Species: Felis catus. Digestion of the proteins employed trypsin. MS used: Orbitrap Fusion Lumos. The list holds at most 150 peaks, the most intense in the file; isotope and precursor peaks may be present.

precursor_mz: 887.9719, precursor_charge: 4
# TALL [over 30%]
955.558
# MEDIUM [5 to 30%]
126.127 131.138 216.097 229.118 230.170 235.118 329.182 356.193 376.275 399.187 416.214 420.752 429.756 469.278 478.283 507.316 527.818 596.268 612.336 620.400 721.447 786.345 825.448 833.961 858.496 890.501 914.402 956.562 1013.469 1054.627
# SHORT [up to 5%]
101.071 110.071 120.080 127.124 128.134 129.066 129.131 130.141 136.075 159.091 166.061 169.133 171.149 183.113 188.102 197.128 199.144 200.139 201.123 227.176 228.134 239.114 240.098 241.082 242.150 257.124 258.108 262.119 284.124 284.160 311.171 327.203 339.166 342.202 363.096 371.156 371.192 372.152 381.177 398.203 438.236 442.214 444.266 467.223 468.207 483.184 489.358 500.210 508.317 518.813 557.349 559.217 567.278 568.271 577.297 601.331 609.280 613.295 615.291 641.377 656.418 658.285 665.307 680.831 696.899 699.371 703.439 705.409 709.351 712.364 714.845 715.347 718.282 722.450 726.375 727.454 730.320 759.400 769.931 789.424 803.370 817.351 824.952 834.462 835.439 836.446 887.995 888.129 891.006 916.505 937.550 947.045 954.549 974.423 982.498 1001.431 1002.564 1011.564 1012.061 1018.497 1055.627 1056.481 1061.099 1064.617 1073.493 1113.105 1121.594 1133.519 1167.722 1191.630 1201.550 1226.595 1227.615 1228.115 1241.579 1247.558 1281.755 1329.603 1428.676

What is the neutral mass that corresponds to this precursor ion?
Mass (neutral) 3547.858 Da, computed as (m/z − 1.00728) × 4.

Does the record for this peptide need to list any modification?
Yes, the peptide has carbamidomethylation on C9 and a TMT 6/10/11-plex tag on K29.

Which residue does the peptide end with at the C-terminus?
The residue is lysine (K).

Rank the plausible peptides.
TNLSPVSDC(cam)VQQVVELLQEQNIVPHTIMK(tmt) 99%

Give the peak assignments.
| m/z | ion |
|---|---|
| 376.275 | y1 |
| 507.316 | y2 |
| 620.400 | y3 |
| 721.447 | y4 |
| 429.756 | y5(2+) |
| 955.558 | y6 |
| 478.283 | y6(2+) |
| 1054.627 | y7 |
| 527.818 | y7(2+) |
| 1281.755 | y9 |
| 641.377 | y9(2+) |
| 705.409 | y10(2+) |
| 769.931 | y11(2+) |
| 833.961 | y12(2+) |
| 890.501 | y13(2+) |
| 947.045 | y14(2+) |
| 1011.564 | y15(2+) |
| 1061.099 | y16(2+) |
| 216.097 | b2 |
| 329.182 | b3 |
| 416.214 | b4 |
| 612.336 | b6 |
| 699.371 | b7 |
| 974.423 | b9 |
| 1073.493 | b10 |
| 1201.550 | b11 |
| 1329.603 | b12 |
| 1428.676 | b13 |
| 703.439 | y4-18 |
| 420.752 | y5-18(2+) |
| 937.550 | y6-18 |
| 469.278 | y6-18(2+) |
| 518.813 | y7-18(2+) |
| 696.899 | y10-17(2+) |
| 824.952 | y12-18(2+) |
| 825.448 | y12-17(2+) |
| 1002.564 | y15-18(2+) |
| 311.171 | b3-18 |
| 398.203 | b4-18 |
| 399.187 | b4-17 |
| 188.102 | a2 |
| 169.133 | int PV-28 |
| 171.149 | int VV-28 |
| 183.113 | int LS-18 |
| 197.128 | int PV |
| 199.144 | int VV |
| 200.139 | int NL-28 |
| 201.123 | int LS |
| 227.176 | int LL |
| 228.134 | int NL |
| 229.118 | int VE |
| 235.118 | int PH |
| 239.114 | int HT |
| 240.098 | int QE-18 |
| 242.150 | int LQ |
| 257.124 | int QQ |
| 258.108 | int QE |
| 284.160 | int SPV |
| 327.203 | int QVV |
| 342.202 | int VEL |
| 356.193 | int VQQ |
| 363.096 | int SDC(cam) |
| 371.192 | int LQE |
| 372.152 | int EQN |
| 500.210 | int QEQN |
| 559.217 | int PVSDC(cam) |
| 658.285 | int PVSDC(cam)V |
| 101.071 | immonium Q |
| 110.071 | immonium H |
| 230.170 | whole tag |
| 126.127 | reporter |
| 127.124 | reporter |
| 128.134 | reporter |
| 129.131 | reporter |
| 130.141 | reporter |
| 131.138 | reporter |
| 508.317 | y2 iso1 |
| 722.450 | y4 iso1 |
| 834.462 | y12(2+) iso1 |
| 891.006 | y13(2+) iso1 |
| 956.562 | y6 iso1 |
| 1012.061 | y15(2+) iso1 |
| 1055.627 | y7 iso1 |